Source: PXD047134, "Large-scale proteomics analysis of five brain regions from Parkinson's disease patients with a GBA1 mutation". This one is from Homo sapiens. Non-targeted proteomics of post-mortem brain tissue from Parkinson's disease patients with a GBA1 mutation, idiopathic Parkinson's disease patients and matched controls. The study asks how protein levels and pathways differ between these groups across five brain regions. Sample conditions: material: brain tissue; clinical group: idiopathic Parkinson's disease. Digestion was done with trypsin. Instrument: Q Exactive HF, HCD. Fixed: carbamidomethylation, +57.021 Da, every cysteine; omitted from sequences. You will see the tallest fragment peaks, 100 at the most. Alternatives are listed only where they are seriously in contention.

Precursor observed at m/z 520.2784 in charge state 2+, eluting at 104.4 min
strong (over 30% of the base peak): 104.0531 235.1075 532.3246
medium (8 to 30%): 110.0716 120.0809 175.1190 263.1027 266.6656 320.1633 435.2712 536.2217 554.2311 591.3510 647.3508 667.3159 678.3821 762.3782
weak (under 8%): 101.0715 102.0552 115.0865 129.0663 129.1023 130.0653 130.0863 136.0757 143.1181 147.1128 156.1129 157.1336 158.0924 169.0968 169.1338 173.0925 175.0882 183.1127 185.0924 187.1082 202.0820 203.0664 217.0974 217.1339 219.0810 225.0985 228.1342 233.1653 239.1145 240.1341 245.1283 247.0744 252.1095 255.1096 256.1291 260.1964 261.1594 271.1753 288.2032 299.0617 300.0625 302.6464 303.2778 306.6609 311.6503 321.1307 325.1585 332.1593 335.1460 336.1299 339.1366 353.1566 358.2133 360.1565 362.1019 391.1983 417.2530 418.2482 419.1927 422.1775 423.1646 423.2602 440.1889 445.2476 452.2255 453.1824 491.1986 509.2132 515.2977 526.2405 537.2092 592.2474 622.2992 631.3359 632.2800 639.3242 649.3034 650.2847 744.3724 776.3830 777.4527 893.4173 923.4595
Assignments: 235.1075 is a2 | 120.0809 is Imm-F | 263.1027 is b2 | 678.3821 is y6 | 591.3510 is y5 | 129.1023 is y1-18 | 136.0757 is Imm-Y | 777.4527 is y7 | 147.1128 is y1 | 260.1964 is y2 | 130.0863 is y1-17 | 423.2602 is y3
Candidate: DFVSPAYLK
Match confidence: very high
Modifications: none; Elemental formula: C50H74N10O14; Precursor mass error: +3.5 ppm; Matched intensity: 19%; Cleavages seen: 6 of 8; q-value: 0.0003
Probable co-eluting peptide: TNHSNIMDDPFIR (3+, m/z 520.58): 175.1190 is y1 | 288.2032 is y2 | 353.1566 is b3 | 435.2712 is y3 | 440.1889 is b4 | 532.3246 is y4 | 554.2311 is b5 | 647.3508 is y5 | 667.3159 is b6 | 762.3782 is y6 | 893.4173 is y7